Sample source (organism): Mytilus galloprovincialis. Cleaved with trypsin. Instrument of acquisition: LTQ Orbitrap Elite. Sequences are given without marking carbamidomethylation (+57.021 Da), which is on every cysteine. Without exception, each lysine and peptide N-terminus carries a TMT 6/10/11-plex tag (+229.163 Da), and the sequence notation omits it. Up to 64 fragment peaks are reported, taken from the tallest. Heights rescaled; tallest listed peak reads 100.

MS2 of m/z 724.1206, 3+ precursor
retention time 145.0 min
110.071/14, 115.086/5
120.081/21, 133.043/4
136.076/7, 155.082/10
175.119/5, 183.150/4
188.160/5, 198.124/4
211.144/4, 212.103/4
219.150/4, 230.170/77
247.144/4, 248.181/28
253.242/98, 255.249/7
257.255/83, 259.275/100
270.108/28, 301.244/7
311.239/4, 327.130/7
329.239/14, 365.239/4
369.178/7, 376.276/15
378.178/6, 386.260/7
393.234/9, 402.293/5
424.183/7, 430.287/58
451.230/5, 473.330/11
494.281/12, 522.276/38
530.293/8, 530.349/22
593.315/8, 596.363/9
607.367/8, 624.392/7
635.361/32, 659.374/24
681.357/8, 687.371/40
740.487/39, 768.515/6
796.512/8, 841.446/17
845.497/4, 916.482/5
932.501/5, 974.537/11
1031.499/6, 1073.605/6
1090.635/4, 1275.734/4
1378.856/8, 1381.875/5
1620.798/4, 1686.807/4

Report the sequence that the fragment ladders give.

A precursor at m/z 724.1206 with charge 3+ means a neutral mass of 2169.340 Da.

The y series is read from the C-terminus and starts from water plus a proton (19.018):
y1 376.276: +357.258 = K(+229.16)
y2 473.330: +97.054 = P
y3 530.349: +57.019 = G
y5 740.487: +210.138 = possibly L/I + P (order not shown)
Taking the last y ion from MH+ leaves 1429.86 = an unread stretch

b fragments, read from the N-terminus, starting with one proton (1.007):
b1 393.234: +392.227 = Y with the terminal +229.16
b2 522.276: +129.042 = E
b3 635.361: +113.085 = L/I
b5 845.497: +210.136 = possibly L/I + P (order not shown)
b6 974.537: +129.040 = E
b7 1073.605: +99.068 = V

Given the precursor mass, the b ion at 1073.605 and the y ion at 740.487 break bonds that are 357.26 apart: K(+229.16)

The steps fix YEL<210.136>EVK<210.138>GPK, where a mass stands for residues that they leave open. Each L may be isoleucine.

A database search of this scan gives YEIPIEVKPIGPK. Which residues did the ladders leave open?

The gap of 210.136 is PI, calculated 210.137.
The gap of 210.138 is PI, calculated 210.137.
Calculated mass 2169.338 Da; observed 2169.340 Da.

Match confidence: 99%
Peaks accounted for: y1 376.276, y2 473.330, y3 530.349, y5 740.487, b1 393.234, b2 522.276, b3 635.361, b5 845.497, b6 974.537, b7 1073.605, a1 365.239, a2 494.281, a3 607.367, internal PIEVK 796.512, imm. Y 136.076, intact tag 230.170